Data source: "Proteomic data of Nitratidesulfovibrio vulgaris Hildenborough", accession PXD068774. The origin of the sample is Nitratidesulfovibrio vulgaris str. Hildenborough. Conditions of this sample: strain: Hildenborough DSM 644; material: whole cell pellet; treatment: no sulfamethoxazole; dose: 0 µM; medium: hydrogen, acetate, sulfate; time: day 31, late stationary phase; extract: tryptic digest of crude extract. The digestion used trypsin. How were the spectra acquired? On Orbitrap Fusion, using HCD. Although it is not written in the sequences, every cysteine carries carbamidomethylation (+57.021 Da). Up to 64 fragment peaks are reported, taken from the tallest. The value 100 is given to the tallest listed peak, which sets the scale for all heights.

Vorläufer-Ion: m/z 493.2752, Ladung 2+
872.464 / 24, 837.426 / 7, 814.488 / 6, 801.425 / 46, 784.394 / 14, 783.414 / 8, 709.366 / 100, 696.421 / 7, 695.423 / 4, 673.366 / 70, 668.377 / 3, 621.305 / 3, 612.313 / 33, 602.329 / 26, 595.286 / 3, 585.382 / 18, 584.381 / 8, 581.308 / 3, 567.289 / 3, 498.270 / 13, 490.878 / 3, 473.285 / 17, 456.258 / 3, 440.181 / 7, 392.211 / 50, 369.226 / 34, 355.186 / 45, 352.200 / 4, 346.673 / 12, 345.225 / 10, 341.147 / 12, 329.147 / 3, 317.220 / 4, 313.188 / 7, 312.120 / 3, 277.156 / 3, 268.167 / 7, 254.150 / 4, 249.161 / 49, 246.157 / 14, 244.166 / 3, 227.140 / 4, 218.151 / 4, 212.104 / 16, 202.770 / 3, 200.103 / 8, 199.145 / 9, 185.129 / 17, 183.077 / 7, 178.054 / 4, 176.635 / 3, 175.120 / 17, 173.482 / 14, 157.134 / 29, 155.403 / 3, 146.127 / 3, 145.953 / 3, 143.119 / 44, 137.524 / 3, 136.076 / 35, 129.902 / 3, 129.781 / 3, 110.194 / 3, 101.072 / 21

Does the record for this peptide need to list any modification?
Modifications to report: none.

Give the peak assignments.
101.072: imm. Q | 157.134: a2 | 175.120: y1 | 185.129: b2 | 246.157: y2 | 313.188: b3 | 392.211: y7-H2O^2 | 673.366: y6 | 783.414: y7-H2O | 784.394: y7-NH3 | 801.425: y7

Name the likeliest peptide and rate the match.
ALQQEVAAR 90%